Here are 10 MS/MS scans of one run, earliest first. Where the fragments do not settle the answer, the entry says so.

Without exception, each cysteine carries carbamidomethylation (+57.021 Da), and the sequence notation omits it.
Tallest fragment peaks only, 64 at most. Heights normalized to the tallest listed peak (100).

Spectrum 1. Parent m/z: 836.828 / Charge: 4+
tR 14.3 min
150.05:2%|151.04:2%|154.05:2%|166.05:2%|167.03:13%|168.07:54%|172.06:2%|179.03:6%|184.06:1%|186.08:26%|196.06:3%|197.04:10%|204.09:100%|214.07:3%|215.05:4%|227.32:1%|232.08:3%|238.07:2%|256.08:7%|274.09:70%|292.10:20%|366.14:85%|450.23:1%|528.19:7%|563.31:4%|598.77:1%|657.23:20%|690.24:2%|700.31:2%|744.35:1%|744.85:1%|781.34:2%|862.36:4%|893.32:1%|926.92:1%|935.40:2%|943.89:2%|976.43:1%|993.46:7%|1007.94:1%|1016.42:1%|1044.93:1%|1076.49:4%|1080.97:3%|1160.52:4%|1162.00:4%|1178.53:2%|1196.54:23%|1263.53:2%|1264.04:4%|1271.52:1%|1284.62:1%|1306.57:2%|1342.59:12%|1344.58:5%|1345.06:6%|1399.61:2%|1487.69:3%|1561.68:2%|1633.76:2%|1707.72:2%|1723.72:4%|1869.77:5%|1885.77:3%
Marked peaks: 450.23 = y4, 563.31 = y5, 168.07 = HexNAc-2H2O oxonium, 186.08 = HexNAc-H2O oxonium, 204.09 = HexNAc oxonium, 274.09 = NeuAc-H2O oxonium, 292.10 = NeuAc oxonium, 366.14 = HexHexNAc oxonium, 528.19 = Hex2HexNAc oxonium, 598.77 = Y1^2, 657.23 = HexHexNAcNeuAc oxonium, 700.31 = Y2^2, 781.34 = Y3^2, 862.36 = Y4^2, 993.46 = Y0, 1196.54 = Y1, 1342.59 = Y1+Fuc, 1399.61 = Y2, 1561.68 = Y3, 1723.72 = Y4, 1885.77 = Y5
Likeliest peptide: N(+2350.83)NSDISSTR, strong
Mods: an N-glycan of composition HexNAc4Hex5Fuc1NeuAc2 on N1
Intensity explained: 78%
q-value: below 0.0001
Neutral mass: 3343.283 Da

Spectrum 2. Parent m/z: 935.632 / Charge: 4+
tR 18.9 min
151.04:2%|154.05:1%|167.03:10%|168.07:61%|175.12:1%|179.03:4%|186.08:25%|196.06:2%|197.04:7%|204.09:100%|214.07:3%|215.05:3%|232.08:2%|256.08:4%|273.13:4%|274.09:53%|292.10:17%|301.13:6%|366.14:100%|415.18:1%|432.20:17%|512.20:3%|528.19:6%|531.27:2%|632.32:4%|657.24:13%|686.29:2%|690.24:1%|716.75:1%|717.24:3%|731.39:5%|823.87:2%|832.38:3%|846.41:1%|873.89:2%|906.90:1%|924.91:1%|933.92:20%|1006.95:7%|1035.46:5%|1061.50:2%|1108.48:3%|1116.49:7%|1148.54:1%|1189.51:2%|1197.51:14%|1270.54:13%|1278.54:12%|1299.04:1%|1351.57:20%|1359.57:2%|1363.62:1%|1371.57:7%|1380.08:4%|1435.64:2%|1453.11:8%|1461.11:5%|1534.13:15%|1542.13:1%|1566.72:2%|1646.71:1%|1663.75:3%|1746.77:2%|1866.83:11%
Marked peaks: 175.12 = y1, 432.20 = y3, 531.27 = y4, 632.32 = y5, 731.39 = y6, 846.41 = y7, 1061.50 = y9, 1148.54 = y10, 1363.62 = y12, 301.13 = b2, 415.18 = y3-17, 273.13 = a2, 168.07 = HexNAc-2H2O oxonium, 186.08 = HexNAc-H2O oxonium, 204.09 = HexNAc oxonium, 274.09 = NeuAc-H2O oxonium, 292.10 = NeuAc oxonium, 366.14 = HexHexNAc oxonium, 528.19 = Hex2HexNAc oxonium, 657.24 = HexHexNAcNeuAc oxonium, 832.38 = Y0^2, 933.92 = Y1^2, 1035.46 = Y2^2, 1116.49 = Y3^2, 1197.51 = Y4^2, 1278.54 = Y5^2, 1663.75 = Y0, 1866.83 = Y1
Likeliest peptide: HYTNSSQDVTVPCR with an N-glycan of about 2076 Da, composition not settled, strong
Neutral mass: 3738.499 Da

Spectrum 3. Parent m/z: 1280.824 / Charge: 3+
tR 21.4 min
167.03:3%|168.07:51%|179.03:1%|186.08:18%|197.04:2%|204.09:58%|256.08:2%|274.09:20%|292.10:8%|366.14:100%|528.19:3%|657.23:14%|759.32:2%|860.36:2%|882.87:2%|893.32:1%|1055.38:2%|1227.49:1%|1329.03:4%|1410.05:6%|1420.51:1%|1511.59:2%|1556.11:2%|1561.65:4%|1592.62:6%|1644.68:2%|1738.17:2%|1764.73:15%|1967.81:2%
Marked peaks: 759.32 = y6, 860.36 = y7, 1227.49 = b10, 168.07 = HexNAc-2H2O oxonium, 186.08 = HexNAc-H2O oxonium, 204.09 = HexNAc oxonium, 274.09 = NeuAc-H2O oxonium, 292.10 = NeuAc oxonium, 366.14 = HexHexNAc oxonium, 528.19 = Hex2HexNAc oxonium, 657.23 = HexHexNAcNeuAc oxonium, 882.87 = Y1^2, 1561.65 = Y0, 1764.73 = Y1, 1967.81 = Y2
Likeliest peptide: ISEEN(+2278.81)ETTCYMGK, strong
Mods: an N-glycan of composition HexNAc5Hex6NeuAc1 on N5
Intensity explained: 89%
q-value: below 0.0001
Neutral mass: 3839.450 Da

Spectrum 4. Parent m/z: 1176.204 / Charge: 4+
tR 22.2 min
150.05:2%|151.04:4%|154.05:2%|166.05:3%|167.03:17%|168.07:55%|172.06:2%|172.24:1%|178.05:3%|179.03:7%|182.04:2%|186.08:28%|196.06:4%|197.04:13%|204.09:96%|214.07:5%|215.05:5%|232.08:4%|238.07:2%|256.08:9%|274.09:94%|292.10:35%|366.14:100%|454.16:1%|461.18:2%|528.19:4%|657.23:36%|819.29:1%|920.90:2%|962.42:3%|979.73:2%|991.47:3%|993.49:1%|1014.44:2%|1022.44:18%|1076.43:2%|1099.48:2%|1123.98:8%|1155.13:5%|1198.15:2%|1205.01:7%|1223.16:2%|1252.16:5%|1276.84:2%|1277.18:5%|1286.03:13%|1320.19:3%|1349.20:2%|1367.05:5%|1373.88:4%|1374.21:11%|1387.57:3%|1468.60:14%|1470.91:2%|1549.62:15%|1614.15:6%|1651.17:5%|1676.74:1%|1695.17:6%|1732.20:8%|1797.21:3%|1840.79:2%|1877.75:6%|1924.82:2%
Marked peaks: nothing assigned
Likeliest peptide: no peptide assigned
Neutral mass: 4700.787 Da

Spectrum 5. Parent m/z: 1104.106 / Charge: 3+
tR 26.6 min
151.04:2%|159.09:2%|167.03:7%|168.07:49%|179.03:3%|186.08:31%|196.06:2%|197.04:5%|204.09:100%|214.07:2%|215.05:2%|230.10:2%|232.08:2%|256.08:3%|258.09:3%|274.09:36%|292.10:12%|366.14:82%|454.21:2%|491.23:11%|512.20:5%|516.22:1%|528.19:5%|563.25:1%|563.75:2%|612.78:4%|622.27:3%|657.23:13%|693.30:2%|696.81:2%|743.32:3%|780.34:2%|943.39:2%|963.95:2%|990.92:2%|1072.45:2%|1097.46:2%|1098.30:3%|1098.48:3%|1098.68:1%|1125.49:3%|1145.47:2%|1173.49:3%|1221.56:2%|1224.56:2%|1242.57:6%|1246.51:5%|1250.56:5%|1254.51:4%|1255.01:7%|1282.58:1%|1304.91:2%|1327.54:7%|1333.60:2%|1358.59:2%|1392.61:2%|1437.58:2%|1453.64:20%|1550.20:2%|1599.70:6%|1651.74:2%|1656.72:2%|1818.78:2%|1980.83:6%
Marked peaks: 491.23 = y4, 622.27 = y5, 693.30 = y6, 780.34 = y7, 454.21 = b4-17, 743.32 = b7-17, 168.07 = HexNAc-2H2O oxonium, 186.08 = HexNAc-H2O oxonium, 204.09 = HexNAc oxonium, 274.09 = NeuAc-H2O oxonium, 292.10 = NeuAc oxonium, 366.14 = HexHexNAc oxonium, 512.20 = HexHexNAcFuc oxonium, 528.19 = Hex2HexNAc oxonium, 657.23 = HexHexNAcNeuAc oxonium, 990.92 = Y4^2, 1250.56 = Y0, 1453.64 = Y1, 1599.70 = Y1+Fuc, 1656.72 = Y2, 1818.78 = Y3, 1980.83 = Y4, 159.09 = immonium W
Likeliest peptide: LGN(+2059.73)WSAMPSCK, strong
Mods: an N-glycan of composition HexNAc4Hex5Fuc1NeuAc1 on N3
Intensity explained: 79%
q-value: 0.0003
Neutral mass: 3309.296 Da

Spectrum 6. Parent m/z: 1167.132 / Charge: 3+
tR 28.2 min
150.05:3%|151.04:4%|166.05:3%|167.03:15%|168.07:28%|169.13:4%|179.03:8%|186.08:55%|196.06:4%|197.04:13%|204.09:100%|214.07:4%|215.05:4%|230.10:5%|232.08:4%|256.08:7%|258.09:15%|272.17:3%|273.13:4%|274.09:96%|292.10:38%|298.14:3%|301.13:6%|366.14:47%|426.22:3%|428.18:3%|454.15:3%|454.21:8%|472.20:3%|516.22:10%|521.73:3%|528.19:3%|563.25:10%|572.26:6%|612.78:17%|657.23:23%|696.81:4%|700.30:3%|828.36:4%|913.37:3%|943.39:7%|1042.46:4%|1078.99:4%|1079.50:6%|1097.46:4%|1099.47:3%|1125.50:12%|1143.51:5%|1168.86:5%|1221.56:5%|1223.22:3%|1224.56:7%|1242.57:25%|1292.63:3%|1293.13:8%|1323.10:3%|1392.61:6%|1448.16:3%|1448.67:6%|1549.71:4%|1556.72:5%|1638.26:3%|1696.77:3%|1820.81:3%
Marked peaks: nothing assigned
Likeliest peptide: unidentified
Neutral mass: 3498.374 Da

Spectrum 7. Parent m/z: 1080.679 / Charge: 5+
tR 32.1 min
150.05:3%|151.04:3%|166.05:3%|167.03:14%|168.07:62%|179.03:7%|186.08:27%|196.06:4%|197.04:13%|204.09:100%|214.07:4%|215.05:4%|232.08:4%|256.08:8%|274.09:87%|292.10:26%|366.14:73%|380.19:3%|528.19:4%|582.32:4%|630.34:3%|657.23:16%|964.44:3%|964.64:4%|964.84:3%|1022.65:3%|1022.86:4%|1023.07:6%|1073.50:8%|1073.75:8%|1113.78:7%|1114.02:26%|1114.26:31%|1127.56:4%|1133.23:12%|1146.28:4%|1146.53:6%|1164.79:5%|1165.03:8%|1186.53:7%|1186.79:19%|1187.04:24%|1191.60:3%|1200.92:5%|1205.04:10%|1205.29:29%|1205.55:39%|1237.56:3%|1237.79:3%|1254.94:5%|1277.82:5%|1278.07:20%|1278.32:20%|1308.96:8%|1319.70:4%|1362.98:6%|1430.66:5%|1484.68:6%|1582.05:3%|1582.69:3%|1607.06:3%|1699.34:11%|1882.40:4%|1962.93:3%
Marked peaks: nothing assigned
Likeliest peptide: unknown
Neutral mass: 5398.359 Da

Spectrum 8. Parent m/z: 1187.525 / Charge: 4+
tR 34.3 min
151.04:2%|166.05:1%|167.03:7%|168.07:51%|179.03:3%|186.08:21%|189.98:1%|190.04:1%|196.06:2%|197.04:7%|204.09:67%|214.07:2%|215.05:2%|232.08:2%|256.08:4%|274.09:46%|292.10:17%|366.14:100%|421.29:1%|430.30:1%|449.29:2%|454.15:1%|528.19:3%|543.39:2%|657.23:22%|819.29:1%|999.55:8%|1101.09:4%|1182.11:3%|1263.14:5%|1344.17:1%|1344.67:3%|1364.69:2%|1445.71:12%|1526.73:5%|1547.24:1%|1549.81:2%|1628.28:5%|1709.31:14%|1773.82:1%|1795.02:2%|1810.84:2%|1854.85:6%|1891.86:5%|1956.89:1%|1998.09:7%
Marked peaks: 430.30 = y4, 543.39 = y5, 449.29 = b4, 421.29 = a4, 168.07 = HexNAc-2H2O oxonium, 186.08 = HexNAc-H2O oxonium, 204.09 = HexNAc oxonium, 274.09 = NeuAc-H2O oxonium, 292.10 = NeuAc oxonium, 366.14 = HexHexNAc oxonium, 528.19 = Hex2HexNAc oxonium, 657.23 = HexHexNAcNeuAc oxonium, 999.55 = Y1^2, 1101.09 = Y2^2, 1182.11 = Y3^2, 1263.14 = Y4^2, 1344.17 = Y5^2, 1795.02 = Y0, 1998.09 = Y1, 1344.67 = Y5^2+i
Likeliest peptide: VVLHPNYSQVDIGLIK carrying about 2952 Da of N-glycan of unsettled composition, strong
Neutral mass: 4746.071 Da

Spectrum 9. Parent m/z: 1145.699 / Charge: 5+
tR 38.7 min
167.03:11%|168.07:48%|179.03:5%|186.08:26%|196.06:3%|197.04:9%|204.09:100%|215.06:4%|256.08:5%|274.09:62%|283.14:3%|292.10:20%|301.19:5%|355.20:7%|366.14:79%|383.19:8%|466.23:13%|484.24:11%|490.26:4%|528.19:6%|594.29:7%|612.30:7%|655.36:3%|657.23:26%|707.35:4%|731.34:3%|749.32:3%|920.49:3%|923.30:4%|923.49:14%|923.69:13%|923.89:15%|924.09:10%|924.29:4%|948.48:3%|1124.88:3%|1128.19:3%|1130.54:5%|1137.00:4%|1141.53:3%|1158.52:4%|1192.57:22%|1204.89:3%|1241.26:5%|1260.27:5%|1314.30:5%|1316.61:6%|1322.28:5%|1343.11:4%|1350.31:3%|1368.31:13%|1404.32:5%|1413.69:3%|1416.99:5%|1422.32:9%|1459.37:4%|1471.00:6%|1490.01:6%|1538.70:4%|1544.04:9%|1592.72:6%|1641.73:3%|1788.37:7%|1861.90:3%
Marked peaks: nothing assigned
Likeliest peptide: not identified
Neutral mass: 5723.459 Da

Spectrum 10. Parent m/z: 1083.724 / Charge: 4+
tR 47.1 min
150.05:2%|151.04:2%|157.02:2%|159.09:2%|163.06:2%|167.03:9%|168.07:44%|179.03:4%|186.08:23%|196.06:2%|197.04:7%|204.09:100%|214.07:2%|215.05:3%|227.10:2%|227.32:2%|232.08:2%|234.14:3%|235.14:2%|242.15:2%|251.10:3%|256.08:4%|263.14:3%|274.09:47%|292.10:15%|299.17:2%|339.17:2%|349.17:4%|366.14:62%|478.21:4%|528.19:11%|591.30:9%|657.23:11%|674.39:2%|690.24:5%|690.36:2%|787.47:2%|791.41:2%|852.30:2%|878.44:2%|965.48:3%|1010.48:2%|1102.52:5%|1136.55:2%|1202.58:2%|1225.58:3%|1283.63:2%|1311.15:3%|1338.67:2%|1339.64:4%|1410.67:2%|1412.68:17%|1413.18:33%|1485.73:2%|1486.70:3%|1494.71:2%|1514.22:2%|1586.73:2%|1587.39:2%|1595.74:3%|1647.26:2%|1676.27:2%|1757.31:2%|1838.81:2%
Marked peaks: 234.14 = y2, 349.17 = y3, 478.21 = y4, 591.30 = y5, 690.36 = y6, 791.41 = y7, 878.44 = y8, 965.48 = y9, 1136.55 = y11, 263.14 = b2, 674.39 = b6, 787.47 = b7, 1225.58 = b10, 1338.67 = b11, 1485.73 = b12, 235.14 = a2, 168.07 = HexNAc-2H2O oxonium, 186.08 = HexNAc-H2O oxonium, 204.09 = HexNAc oxonium, 274.09 = NeuAc-H2O oxonium, 292.10 = NeuAc oxonium, 366.14 = HexHexNAc oxonium, 528.19 = Hex2HexNAc oxonium, 657.23 = HexHexNAcNeuAc oxonium, 1311.15 = Y0^2, 1412.68 = Y1^2, 1514.22 = Y2^2, 1676.27 = Y4^2, 1757.31 = Y5^2, 242.15 = int LQ, 299.17 = int LQG, 1413.18 = Y1^2+i
Likeliest peptide: VYLQGLIDCYLFGNSSTVLEDSK with an N-glycan of about 1711 Da, composition not settled, strong
Neutral mass: 4330.867 Da

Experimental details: Sample conditions: material: plasma. The sample was digested using trypsin. Precursor fragmentation: HCD.